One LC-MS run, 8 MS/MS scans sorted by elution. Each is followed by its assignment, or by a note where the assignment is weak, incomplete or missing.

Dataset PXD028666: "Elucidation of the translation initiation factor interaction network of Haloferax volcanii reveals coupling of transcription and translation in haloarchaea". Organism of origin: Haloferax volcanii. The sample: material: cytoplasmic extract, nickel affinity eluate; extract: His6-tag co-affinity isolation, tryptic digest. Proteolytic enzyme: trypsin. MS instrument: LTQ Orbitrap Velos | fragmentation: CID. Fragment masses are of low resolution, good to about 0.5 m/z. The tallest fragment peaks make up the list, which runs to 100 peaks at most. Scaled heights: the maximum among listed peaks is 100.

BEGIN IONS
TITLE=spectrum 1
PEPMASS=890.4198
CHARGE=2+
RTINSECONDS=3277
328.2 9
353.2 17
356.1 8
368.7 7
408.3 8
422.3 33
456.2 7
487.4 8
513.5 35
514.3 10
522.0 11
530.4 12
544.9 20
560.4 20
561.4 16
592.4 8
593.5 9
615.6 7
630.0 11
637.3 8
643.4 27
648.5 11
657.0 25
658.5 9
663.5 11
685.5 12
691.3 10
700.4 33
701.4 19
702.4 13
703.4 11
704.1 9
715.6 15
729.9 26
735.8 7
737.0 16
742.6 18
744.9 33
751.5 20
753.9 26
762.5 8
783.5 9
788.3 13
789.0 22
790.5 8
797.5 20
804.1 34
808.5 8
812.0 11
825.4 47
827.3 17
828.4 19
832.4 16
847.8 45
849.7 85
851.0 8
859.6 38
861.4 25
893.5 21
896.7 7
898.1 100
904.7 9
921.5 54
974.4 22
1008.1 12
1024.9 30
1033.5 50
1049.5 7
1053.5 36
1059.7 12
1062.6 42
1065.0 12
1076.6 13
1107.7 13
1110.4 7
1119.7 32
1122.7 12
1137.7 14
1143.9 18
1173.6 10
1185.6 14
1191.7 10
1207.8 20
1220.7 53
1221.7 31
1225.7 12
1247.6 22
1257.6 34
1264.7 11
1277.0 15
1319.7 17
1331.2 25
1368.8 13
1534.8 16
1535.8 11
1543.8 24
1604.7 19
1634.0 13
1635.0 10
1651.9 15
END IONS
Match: TGDNVRFMPSDAGGEVK
Probability: 99%
Also possible: n/a
Calculated mass: 1778.8257 Da; Precursor mass error: -0.4 ppm; Backbone bonds with an ion: 7 of 16; From protein: Elongation factor 1-alpha (tef1a2, D4GWR0); Precursor neutral mass: 1778.825 Da
Assignments: 921.5 -> b8 | 1220.7 -> b11 | 859.6 -> y9 | 1221.7 -> b11 13C | 643.4 -> b6 | 753.9 -> y14^2 | 560.4 -> y6 | 1534.8 -> b15 | 1137.7 -> y11 | 1535.8 -> b15 13C | 658.5 -> y7-NH3 | 487.4 -> b5 | 790.5 -> b7 | 615.6 -> a6

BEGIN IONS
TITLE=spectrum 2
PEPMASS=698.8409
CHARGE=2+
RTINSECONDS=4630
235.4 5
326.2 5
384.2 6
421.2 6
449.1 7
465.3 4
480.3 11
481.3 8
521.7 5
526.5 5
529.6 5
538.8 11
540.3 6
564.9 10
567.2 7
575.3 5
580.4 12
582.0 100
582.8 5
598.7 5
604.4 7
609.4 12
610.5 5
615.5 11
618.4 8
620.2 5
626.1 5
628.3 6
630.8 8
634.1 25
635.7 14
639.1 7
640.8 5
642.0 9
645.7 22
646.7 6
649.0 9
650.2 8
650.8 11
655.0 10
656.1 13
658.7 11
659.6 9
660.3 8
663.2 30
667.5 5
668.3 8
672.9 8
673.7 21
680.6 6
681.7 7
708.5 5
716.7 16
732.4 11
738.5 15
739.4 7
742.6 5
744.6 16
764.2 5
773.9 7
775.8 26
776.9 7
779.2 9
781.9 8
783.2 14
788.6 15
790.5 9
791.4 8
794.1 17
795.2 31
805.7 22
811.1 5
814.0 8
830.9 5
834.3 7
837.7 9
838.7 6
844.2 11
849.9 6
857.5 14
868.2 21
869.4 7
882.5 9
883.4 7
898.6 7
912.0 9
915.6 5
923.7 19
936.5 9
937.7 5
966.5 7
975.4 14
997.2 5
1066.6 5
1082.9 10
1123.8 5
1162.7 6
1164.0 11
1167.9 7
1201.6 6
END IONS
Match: AYPEVEVGDYVR
Probability: 90%
Also possible: n/a
Calculated mass: 1395.6670 Da; Precursor mass error: +0.1 ppm; Backbone bonds with an ion: 5 of 11; Precursor neutral mass: 1395.667 Da
Assignments: 582.0 -> y10^2 | 663.2 -> y11^2 | 609.4 -> y5 | 936.5 -> y8 | 937.7 -> y8 13C | 708.5 -> y6 | 610.5 -> y5 13C

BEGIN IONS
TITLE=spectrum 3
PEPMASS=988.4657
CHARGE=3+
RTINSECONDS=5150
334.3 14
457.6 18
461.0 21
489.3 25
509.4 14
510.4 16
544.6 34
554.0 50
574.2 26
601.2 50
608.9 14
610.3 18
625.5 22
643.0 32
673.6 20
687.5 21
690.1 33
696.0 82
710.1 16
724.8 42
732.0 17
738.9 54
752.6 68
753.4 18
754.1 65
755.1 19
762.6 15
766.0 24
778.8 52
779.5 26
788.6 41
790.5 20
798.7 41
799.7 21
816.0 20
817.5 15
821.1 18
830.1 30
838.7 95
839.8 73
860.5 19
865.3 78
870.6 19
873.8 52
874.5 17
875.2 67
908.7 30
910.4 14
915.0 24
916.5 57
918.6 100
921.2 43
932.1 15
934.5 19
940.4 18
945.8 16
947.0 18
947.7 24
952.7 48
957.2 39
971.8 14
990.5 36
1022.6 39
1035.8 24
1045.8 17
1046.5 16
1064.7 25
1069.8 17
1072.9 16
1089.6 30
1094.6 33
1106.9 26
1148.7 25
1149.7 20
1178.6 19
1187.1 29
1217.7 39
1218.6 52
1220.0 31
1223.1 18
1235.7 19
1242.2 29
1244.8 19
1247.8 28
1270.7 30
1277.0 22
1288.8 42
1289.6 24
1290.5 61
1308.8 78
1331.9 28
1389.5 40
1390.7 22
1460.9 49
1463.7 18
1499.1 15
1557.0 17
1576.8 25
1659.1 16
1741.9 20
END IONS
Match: SEHKHAVFVLGNALATAM[Oxidation]SDDEFSSAGR
Probability: 90%
Also possible: n/a
Calculated mass: 2962.3879 Da; Precursor mass error: -4.3 ppm; Backbone bonds with an ion: 7 of 27; From protein: Metal-binding protein (FQA18_15175, A0A558G7V1); Precursor neutral mass: 2962.375 Da
Assignments: 918.6 -> b8-H2O | 838.7 -> b16^2 | 752.6 -> b14^2 | 1460.9 -> y14 | 1288.8 -> y12 | 1389.5 -> y13 | 1217.7 -> y11 | 908.7 -> y18^2 | 1270.7 -> y12-H2O | 1148.7 -> b10 | 1289.6 -> y12 13C | 947.7 -> b18^2 | 1035.8 -> b9 | 1149.7 -> b10 13C | 673.6 -> b6-NH3 | 1557.0 -> b15-H2O or y15-NH3

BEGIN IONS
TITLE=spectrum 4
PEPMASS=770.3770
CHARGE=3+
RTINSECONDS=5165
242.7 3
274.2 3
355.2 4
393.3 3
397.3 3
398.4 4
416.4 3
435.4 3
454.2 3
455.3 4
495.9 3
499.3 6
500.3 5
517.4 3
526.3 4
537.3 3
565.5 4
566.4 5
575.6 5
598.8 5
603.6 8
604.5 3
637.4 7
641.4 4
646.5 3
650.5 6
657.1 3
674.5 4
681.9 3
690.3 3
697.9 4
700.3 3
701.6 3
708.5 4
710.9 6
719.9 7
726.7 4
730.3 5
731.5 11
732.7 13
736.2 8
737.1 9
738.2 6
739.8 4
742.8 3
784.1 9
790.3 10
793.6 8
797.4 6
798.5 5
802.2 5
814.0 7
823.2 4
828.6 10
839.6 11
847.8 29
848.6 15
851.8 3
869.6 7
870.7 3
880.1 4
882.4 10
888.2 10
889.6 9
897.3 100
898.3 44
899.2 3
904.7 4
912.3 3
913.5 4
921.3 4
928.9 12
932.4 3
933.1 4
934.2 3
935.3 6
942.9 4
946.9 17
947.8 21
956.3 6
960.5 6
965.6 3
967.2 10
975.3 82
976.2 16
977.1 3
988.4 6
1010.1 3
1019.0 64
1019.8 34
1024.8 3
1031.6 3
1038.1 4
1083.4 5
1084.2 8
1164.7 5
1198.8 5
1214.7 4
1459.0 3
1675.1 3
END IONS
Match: SGESGVVDTVTLMEGEDGSKLAK
Probability: 99%
Also possible: n/a
Calculated mass: 2308.1104 Da; Precursor mass error: -0.5 ppm; Backbone bonds with an ion: 7 of 22; Precursor neutral mass: 2308.109 Da
Assignments: 897.3 -> y17^2 | 975.3 -> y19^2 | 1019.0 -> y20^2 | 847.8 -> y16^2 | 946.9 -> y18^2 | 731.5 -> b8 | 882.4 -> b18^2 | 790.3 -> y15^2 | 888.2 -> y17-H2O^2 | 274.2 -> b3

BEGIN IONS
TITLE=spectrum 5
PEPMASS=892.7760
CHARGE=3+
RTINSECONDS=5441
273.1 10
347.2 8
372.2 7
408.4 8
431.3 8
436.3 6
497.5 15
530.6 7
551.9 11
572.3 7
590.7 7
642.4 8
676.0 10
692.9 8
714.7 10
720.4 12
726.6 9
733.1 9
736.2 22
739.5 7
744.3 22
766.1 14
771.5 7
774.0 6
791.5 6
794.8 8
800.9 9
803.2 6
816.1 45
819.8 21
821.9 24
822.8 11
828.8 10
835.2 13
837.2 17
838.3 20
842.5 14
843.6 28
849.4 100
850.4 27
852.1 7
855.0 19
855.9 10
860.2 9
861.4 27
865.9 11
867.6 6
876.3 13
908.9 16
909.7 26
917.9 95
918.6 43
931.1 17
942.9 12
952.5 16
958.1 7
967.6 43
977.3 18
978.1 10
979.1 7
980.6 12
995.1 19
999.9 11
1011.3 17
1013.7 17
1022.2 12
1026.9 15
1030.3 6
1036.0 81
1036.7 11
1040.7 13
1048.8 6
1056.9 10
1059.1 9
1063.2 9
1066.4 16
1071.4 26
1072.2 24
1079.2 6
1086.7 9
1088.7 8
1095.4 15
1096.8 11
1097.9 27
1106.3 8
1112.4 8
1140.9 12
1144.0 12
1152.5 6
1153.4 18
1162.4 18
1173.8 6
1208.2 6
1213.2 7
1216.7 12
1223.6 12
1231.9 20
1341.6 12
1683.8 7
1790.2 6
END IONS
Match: TLGTYAHVHPESGAFDRFVSRLTD
Probability: 99%
Also possible: n/a
Calculated mass: 2675.3092 Da; Precursor mass error: -1.1 ppm; Backbone bonds with an ion: 12 of 23; From protein: Cobyrinate a,c-diamide synthase (cbiA, A0A558GBF0); Precursor neutral mass: 2675.306 Da
Assignments: 849.4 -> y15^2 | 917.9 -> y16^2 | 843.6 -> b8 | 1071.4 -> y19^2 | 744.3 -> b7 | 736.2 -> y13^2 | 1231.9 -> y22^2 | 837.2 -> y7 | 952.5 -> a9 | 497.5 -> y8^2 | 842.5 -> b16^2 | 980.6 -> b9 | 714.7 -> y19^3 | 676.0 -> b13^2 | 800.9 -> y14^2 | 692.9 -> y12^2 | 1683.8 -> b16 | 958.1 -> y17-H2O^2 | 1152.5 -> y20^2 | 791.5 -> y14-H2O^2

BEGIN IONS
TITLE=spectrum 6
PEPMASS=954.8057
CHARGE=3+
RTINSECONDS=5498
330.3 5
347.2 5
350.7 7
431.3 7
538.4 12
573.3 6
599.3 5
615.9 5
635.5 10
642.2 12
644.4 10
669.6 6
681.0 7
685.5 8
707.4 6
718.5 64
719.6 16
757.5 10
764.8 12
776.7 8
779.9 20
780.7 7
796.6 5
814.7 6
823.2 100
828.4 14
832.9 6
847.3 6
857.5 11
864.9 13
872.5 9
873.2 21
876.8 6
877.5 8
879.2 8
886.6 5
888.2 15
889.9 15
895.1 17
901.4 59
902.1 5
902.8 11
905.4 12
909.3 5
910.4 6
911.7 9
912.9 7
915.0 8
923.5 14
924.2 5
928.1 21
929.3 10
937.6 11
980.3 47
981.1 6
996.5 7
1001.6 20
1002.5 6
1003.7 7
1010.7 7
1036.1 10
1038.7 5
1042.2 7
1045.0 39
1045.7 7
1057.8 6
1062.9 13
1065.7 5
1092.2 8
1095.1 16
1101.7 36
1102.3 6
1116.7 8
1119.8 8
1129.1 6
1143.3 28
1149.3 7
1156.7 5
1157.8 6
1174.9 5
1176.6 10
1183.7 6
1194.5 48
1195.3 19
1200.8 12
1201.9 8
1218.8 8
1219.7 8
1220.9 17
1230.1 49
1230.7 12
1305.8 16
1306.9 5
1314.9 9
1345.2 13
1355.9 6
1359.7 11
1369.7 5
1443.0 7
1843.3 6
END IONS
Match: YAGLAGELESAGVSPTDAGDLAVPHHATR
Probability: 99%
Also possible: n/a
Calculated mass: 2861.3944 Da; Precursor mass error: +0.3 ppm; Backbone bonds with an ion: 13 of 28; From protein: Arginase (rocF, A0A558GEV3); Precursor neutral mass: 2861.395 Da
Assignments: 823.2 -> y16^2 | 718.5 -> y6 | 901.4 -> y18^2 | 1194.5 -> y24^2 | 980.3 -> y20^2 | 1045.0 -> y21^2 | 1001.6 -> y9 | 1220.9 -> y25-H2O^2 | 719.6 -> y6 13C | 1305.8 -> b14 | 1200.8 -> b13-H2O | 1359.7 -> y13 | 757.5 -> b8-H2O | 644.4 -> b7-H2O or b14-H2O^2 | 872.5 -> y17^2 | 1314.9 -> y27^2 | 1201.9 -> b13-H2O 13C | 1092.2 -> y22-H2O^2 | 1119.8 -> b12 | 1218.8 -> b13 | 1116.7 -> y10 | 1002.5 -> y9 13C | 330.3 -> y3-NH3 | 347.2 -> y3 | 1306.9 -> b14 13C | 886.6 -> b9-H2O

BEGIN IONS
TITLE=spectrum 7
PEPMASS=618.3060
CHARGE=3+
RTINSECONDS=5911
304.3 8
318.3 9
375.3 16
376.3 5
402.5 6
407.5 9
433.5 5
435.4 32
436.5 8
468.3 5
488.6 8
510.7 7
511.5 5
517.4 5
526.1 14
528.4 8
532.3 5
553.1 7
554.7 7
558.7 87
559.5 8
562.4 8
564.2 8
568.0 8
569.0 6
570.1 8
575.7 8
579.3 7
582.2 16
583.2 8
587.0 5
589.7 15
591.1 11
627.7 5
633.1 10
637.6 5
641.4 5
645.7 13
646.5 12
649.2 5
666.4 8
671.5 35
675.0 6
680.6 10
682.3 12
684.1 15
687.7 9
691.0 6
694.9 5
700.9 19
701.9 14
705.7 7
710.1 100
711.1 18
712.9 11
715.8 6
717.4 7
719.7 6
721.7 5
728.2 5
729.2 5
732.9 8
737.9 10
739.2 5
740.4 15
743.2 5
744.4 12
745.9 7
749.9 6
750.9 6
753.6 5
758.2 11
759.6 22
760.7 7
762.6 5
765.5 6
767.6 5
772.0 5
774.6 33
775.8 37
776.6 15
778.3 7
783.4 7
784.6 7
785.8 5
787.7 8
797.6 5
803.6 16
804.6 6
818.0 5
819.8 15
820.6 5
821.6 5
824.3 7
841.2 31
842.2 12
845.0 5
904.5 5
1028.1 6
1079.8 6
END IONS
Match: M[Oxidation]SAESTSVLDRVVSAER
Probability: 70%
Also possible: n/a
Precursor neutral mass: 1851.896 Da
Assignments: 710.1 -> y13^2 | 775.8 -> b15^2 | 774.6 -> y14^2 | 435.4 -> b4 | 375.3 -> y3 | 687.7 -> b13-H2O^2 | 666.4 -> y12^2 | 436.5 -> b4 13C | 304.3 -> y2 | 376.3 -> y3 13C

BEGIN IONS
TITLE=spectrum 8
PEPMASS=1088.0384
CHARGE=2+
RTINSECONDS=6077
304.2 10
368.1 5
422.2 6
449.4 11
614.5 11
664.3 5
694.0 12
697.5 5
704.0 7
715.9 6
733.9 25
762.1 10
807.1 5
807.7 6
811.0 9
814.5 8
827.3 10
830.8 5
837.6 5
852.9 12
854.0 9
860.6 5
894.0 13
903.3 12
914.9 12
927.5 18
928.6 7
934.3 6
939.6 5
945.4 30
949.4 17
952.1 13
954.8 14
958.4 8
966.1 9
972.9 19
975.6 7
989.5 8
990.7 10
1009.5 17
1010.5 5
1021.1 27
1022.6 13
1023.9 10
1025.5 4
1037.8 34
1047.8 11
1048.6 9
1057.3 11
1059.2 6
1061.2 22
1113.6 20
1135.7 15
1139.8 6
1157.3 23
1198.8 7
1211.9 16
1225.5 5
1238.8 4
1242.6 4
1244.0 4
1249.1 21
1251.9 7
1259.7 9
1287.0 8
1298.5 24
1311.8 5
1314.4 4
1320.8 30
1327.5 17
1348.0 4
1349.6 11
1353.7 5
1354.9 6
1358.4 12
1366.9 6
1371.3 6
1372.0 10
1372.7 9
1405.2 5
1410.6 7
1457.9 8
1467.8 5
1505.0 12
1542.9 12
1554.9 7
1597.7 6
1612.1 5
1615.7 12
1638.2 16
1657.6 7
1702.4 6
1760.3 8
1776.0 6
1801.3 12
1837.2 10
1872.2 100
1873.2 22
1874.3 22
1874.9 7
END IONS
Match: MEQLNETQREILSALDER
Probability: 90%
Also possible: n/a
Calculated mass: 2174.0637 Da; Precursor mass error: -0.7 ppm; Backbone bonds with an ion: 6 of 17; Precursor neutral mass: 2174.062 Da
Assignments: 1872.2 -> b16 | 1873.2 -> b16 13C | 1113.6 -> b9-NH3 | 1022.6 -> y17^2 | 894.0 -> y15^2 | 304.2 -> y2 | 1259.7 -> b10 | 1554.9 -> b13-H2O | 715.9 -> y12^2 | 837.6 -> y14^2 | 1467.8 -> b12-H2O | 1311.8 -> y11-H2O | 1242.6 -> b10-NH3